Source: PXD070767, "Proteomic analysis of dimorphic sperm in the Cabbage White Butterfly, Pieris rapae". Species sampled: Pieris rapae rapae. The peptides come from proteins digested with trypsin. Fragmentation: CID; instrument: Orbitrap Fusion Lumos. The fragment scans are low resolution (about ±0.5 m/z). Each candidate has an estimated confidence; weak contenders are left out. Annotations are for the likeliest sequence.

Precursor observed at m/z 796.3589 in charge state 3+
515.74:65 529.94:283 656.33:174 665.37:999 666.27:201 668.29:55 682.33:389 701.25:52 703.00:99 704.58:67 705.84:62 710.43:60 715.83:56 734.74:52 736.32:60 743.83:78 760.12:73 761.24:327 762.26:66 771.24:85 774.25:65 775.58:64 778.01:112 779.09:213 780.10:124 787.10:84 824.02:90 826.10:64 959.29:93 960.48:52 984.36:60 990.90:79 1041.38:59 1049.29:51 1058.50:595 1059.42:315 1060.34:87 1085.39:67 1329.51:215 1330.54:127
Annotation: 824.02 is y7, 984.36 is y8 +C[Carbamidomethyl], 1085.39 is y9 +T, 1329.51 is y11 +PF, 665.37 is y11++, 779.09 is y13++ +QV, 959.29 is b8, 1058.50 is b9 +V, 529.94 is b9++, 826.10 is b14++, 656.33 is y11-H2O++, 705.84 is y12-H2O++, 1041.38 is b9-NH3, 960.48 is b8 iso1, 1059.42 is b9 iso1, 1330.54 is y11 iso1
Assignment: IGEQFQQQVPFTC[Carbamidomethyl]SDC[Carbamidomethyl]SVEK
Confidence: 0.90
Formula: C101H155N27O36S2; Precursor error: -0.9 ppm; Cleavages seen: 7 of 19; Residues the ladder does not order: I1-Q7, P10-F11, D15-K20